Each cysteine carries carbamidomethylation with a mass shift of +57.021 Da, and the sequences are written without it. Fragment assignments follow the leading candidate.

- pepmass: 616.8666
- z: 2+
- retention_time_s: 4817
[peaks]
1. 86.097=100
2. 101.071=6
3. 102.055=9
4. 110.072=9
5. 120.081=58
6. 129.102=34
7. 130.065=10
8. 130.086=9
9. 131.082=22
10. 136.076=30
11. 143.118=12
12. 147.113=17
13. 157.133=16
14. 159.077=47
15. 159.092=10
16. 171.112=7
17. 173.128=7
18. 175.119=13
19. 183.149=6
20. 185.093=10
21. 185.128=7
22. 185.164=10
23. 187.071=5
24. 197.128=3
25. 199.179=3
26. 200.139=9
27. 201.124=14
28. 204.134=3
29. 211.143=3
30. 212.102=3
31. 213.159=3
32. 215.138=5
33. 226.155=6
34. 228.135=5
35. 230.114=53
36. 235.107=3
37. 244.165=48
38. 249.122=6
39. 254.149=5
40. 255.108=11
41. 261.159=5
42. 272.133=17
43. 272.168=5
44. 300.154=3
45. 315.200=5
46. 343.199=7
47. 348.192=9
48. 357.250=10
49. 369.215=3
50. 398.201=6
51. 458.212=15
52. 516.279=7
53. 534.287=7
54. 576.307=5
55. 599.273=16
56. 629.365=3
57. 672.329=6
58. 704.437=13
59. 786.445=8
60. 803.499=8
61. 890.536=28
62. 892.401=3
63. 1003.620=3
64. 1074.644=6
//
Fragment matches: 86.097 (immonium L/I), 120.081 (immonium F), 129.102 (y1-H2O), 130.086 (y1-NH3), 131.082 (a2), 147.113 (y1), 157.133 (internal AL-CO), 159.077 (b2), 173.128 (internal LS-CO), 183.149 (internal IP-CO), 185.128 (internal AL), 201.124 (internal LS), 211.143 (internal IP), 212.102 (b3-H2O), 226.155 (y2-H2O), 230.114 (b3), 244.165 (y2), 261.159 (internal IF), 343.199 (b4), 348.192 (internal SIF), 357.250 (y3), 704.437 (y6), 803.499 (y7), 890.536 (y8), 1003.620 (y9), 1074.644 (y10)
Match: SAALSVSIFIPK
Match confidence: 0.99
Other possibilities: none in contention
Mass error: +0.8 ppm; Explained intensity: 65%; Backbone bonds with an ion: 8 of 11; Species: Nasonia vitripennis; Residues whose order the peaks leave open: S1-A2, S7-F9

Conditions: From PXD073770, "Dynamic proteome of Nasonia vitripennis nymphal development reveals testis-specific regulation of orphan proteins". Sample origin: Nasonia vitripennis. Digestion of the proteins employed trypsin. Acquired on Q Exactive HF.